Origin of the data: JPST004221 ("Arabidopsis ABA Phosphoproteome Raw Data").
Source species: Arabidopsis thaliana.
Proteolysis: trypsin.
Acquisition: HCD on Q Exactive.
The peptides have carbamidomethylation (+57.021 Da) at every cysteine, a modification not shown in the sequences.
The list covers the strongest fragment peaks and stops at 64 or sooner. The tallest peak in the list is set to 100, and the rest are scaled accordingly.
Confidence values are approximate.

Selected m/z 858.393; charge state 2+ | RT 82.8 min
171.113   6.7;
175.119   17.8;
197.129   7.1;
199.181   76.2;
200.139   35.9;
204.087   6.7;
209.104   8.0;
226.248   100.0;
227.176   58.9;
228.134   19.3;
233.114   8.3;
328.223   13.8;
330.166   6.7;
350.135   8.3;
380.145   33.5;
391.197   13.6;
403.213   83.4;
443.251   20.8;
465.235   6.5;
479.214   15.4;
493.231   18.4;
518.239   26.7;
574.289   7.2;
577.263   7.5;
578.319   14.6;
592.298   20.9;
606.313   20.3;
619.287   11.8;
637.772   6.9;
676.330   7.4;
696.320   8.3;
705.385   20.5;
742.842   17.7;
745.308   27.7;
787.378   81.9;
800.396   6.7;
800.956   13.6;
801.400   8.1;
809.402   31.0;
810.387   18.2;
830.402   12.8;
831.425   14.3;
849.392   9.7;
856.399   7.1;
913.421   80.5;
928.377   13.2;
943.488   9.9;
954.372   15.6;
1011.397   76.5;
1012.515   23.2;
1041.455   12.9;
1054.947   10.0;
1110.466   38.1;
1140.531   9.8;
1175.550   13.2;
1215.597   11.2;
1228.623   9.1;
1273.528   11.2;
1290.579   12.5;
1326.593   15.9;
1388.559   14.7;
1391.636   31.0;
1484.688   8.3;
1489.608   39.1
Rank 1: IITDYVGS[+79.9663]PATDPMR (prob. 0.99)
Molecular formula: C71H115N18O27PS | Explained intensity: 68% | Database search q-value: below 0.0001 | Measured neutral mass: 1714.771 Da
Annotation: 175.119 = y1, 403.213 = y3, 518.239 = y4, 619.287 = y5, 787.378 = y7, 954.372 = y8, 1011.397 = y9, 1110.466 = y10, 1273.528 = y11, 1388.559 = y12, 1489.608 = y13, 745.308 = y13^2, 227.176 = b2, 328.223 = b3, 443.251 = b4, 606.313 = b5, 705.385 = b6, 856.399 = y8-98, 913.421 = y9-98, 1175.550 = y11-98, 1290.579 = y12-98, 1391.636 = y13-98, 696.320 = y13-98^2, 831.425 = b8-98, 1215.597 = b12-98, 199.181 = a2, 578.319 = a5, 809.402 = p-98^2, 849.392 = p-18^2, 330.166 = int. ITD, 380.145 = int. TDY, 479.214 = int. TDYV, 493.231 = int. ITDY